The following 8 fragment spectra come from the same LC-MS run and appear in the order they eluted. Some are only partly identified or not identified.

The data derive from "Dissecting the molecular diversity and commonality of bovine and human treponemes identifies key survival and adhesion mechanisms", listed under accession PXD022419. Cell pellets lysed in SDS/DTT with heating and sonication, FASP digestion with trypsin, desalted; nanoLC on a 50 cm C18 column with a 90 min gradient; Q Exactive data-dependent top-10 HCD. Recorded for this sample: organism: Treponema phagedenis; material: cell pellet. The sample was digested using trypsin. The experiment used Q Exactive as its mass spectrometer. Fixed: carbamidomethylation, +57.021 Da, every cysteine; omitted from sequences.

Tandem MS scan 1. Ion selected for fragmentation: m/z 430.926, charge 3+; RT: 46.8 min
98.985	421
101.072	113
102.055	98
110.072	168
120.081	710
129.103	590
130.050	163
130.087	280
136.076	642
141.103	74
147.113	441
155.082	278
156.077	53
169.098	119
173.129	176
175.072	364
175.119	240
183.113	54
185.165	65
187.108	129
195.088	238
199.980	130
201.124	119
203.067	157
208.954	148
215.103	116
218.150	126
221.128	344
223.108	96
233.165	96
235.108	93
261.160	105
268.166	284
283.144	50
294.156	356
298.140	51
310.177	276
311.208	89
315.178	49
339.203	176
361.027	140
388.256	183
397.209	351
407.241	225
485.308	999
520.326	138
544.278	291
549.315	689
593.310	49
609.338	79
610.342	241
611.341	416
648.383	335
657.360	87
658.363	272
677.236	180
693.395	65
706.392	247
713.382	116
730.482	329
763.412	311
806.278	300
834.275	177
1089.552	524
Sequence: unassigned
A peptide near this m/z would explain some peaks: GHVLLEGVPGLAK [z=3] - y1 (147.113); b2 (195.088); y2 (218.150); b3 (294.156); y4 (388.256); b4 (407.241); y5 (485.308); b5 (520.326); b7 (706.392)

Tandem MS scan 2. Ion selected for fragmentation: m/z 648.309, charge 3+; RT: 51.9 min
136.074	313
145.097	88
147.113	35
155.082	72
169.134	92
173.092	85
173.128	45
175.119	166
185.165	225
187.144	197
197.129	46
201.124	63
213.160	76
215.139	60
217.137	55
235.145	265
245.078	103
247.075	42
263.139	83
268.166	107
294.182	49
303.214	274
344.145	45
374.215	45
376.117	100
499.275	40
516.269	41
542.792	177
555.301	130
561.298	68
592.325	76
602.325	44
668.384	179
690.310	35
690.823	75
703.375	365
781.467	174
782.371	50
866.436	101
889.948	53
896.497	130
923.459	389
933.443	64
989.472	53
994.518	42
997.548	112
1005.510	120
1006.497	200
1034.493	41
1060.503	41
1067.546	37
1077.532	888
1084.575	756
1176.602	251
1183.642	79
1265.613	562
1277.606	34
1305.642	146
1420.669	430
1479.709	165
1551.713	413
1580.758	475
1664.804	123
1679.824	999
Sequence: unassigned

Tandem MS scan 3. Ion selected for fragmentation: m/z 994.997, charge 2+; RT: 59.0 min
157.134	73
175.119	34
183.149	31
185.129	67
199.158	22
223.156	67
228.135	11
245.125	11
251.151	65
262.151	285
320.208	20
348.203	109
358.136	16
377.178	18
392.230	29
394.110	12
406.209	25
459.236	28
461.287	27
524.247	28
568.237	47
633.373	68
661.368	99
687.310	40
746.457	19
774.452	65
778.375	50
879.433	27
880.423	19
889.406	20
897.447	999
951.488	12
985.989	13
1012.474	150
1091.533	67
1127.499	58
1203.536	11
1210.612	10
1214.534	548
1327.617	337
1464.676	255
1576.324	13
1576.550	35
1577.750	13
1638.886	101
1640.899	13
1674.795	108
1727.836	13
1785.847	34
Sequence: no reliable match
A peptide near this m/z would explain some peaks: AIEPLHISDDPIYFDSR [z=2] - y1 (175.119); b2 (185.129); y2 (262.151); y3 (377.178); y4 (524.247); b6 (661.368); y5 (687.310); b7 (774.452); y7 (897.447); y8 (1012.474); b10 (1091.533); y9 (1127.499); y10 (1214.534); y11 (1327.617); y12 (1464.676); y13 (1577.750)

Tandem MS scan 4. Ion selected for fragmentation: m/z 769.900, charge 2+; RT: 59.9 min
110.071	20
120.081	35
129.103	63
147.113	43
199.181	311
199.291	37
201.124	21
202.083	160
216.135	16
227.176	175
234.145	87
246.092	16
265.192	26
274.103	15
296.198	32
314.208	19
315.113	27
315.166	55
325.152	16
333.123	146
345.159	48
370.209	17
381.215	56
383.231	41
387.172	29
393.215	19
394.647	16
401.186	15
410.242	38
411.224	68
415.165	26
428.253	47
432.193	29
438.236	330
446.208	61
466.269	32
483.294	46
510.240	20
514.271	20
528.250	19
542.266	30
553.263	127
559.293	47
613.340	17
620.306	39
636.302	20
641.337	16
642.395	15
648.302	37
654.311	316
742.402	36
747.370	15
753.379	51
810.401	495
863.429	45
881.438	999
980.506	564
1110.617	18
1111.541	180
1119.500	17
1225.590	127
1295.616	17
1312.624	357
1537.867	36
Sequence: unidentified

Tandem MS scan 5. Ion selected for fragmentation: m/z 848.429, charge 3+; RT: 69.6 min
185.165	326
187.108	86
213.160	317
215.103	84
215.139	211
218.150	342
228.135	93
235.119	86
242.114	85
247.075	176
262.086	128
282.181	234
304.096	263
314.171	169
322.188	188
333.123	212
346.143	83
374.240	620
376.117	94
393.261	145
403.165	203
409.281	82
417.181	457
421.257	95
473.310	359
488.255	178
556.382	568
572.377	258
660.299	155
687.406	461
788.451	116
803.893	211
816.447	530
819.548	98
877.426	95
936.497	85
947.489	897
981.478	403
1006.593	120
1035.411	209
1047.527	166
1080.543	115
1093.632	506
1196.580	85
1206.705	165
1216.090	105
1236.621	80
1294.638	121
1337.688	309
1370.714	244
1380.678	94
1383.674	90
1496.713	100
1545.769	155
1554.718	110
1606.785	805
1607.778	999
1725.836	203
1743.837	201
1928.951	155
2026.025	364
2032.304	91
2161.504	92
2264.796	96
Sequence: not identified
A peptide near this m/z would explain some peaks: LGMDVVLAHPEGYNVMEDVVGVAK [z=3] - y2 (218.150); y4 (374.240); b4 (417.181); y5 (473.310); y6 (572.377); y7 (687.406); y8 (816.447); b9 (936.497); y9 (947.489); y13 (1380.678); b14 (1496.713); y15 (1606.785); y16 (1743.837)

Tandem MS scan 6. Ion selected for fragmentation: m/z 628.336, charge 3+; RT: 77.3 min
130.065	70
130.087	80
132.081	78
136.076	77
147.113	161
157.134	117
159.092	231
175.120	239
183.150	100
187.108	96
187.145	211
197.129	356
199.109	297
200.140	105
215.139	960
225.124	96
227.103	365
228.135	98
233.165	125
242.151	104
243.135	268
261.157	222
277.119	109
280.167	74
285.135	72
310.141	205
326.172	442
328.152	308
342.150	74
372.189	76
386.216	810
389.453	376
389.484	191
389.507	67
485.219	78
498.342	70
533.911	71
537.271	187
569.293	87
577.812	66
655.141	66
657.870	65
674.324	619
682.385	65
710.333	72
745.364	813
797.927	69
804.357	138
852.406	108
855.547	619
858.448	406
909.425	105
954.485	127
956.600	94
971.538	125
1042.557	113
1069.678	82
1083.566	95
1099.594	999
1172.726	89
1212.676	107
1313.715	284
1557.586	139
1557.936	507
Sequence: unknown

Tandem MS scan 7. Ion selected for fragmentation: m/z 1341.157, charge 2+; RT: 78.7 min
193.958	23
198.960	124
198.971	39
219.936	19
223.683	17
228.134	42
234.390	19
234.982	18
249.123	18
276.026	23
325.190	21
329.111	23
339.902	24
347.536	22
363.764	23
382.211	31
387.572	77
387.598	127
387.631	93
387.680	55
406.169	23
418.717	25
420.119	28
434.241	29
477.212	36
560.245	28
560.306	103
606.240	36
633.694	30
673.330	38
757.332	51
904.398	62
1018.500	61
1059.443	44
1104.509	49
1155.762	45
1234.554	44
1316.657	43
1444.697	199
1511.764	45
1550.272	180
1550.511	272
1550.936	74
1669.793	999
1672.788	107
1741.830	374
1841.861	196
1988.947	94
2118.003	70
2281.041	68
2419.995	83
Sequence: unassigned

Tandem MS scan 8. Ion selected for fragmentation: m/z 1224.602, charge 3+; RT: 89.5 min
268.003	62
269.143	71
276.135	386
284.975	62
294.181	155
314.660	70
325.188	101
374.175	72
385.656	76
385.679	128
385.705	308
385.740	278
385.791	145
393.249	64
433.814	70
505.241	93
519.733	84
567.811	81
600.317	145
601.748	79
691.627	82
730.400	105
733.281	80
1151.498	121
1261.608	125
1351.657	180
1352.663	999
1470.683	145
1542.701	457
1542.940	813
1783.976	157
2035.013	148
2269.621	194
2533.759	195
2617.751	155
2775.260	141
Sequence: none found